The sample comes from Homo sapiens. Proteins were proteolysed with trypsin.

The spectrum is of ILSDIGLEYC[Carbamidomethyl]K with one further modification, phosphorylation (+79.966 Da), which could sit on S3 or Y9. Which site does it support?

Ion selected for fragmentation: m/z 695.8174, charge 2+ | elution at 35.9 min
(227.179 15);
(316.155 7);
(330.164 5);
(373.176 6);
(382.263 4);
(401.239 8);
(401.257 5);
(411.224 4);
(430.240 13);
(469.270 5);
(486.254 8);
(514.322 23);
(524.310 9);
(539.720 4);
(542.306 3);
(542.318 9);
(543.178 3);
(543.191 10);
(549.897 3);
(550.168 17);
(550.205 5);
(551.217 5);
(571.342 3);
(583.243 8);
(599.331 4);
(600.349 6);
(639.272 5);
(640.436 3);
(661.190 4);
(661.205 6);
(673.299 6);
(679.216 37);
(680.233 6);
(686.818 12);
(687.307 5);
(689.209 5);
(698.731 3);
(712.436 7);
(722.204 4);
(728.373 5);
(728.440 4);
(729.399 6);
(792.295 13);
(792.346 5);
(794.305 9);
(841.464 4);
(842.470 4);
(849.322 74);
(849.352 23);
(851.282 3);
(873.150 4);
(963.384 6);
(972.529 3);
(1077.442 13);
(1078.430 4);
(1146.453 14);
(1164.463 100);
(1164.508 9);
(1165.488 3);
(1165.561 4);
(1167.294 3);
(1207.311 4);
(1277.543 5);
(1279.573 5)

Ion(s) y3 at 550.168, y4 at 679.216 and y6 at 849.322: match for Y9, no match for S3. Site = Y9; peptide = ILSDIGLEY[Phospho]C[Carbamidomethyl]K.

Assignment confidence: confident
Fragment ions:
550.168  y3
679.216  y4
792.295  y5
849.322  y6
1077.442  y8
1164.463  y9
1277.543  y10
639.272  y10++
227.179  b2
542.318  b5
599.331  b6
712.436  b7
841.464  b8
661.205  y4-H2O
1146.453  y9-H2O
411.224  b4-H2O
524.310  b5-H2O
514.322  a5
571.342  a6
686.818  precursor-H2O++
687.307  precursor-NH3++
842.470  b8 isotope